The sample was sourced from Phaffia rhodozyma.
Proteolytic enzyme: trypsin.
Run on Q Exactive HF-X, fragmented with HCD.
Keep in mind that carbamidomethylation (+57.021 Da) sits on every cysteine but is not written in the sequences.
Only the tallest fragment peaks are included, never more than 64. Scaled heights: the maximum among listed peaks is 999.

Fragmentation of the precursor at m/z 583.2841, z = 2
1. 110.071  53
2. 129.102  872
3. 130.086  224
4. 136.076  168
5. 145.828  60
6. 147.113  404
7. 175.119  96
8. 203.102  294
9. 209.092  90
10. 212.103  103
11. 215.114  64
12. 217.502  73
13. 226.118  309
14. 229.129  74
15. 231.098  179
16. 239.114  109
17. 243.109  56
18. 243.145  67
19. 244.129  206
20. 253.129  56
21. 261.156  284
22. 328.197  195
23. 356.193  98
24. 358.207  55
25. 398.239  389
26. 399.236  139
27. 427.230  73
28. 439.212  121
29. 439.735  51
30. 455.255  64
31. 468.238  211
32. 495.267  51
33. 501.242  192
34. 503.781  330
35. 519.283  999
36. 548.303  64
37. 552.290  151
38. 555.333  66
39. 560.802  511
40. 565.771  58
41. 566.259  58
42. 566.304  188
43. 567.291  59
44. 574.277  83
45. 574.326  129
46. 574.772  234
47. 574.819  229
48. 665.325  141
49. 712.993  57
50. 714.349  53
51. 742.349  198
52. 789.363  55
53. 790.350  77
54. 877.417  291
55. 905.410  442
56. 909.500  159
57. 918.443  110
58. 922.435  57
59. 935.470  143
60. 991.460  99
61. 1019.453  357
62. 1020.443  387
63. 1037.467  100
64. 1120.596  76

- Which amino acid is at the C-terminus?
  Lysine, i.e. K.

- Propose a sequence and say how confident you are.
  1. TENRPSGYNK, 98%

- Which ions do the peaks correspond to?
  y1-18 = 129.102; y1-17 = 130.086; imm Y = 136.076; y1 = 147.113; a2 = 203.102; b2 = 231.098; y2-18 = 243.145; y2-17 = 244.129; y2 = 261.156; y8^2 = 468.238; b4 = 501.242; precursor-18^2 = 574.277; precursor-17^2 = 574.772; y6 = 665.325; a7 = 714.349; b7 = 742.349; a8 = 877.417; b8 = 905.410; y8-17 = 918.443; y8 = 935.470; a9 = 991.460; b9 = 1019.453

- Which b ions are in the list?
  b2, b4, b7, b8 and b9.

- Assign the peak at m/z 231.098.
  m/z 231.098 represents b2, namely the first 2 residues (TE), charge 1+.

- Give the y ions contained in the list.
  y1, y2, y6 and y8.

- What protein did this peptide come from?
  hydroxymethylglutaryl-CoA lyase (A0A0F7SEA4), residues 486 to 495.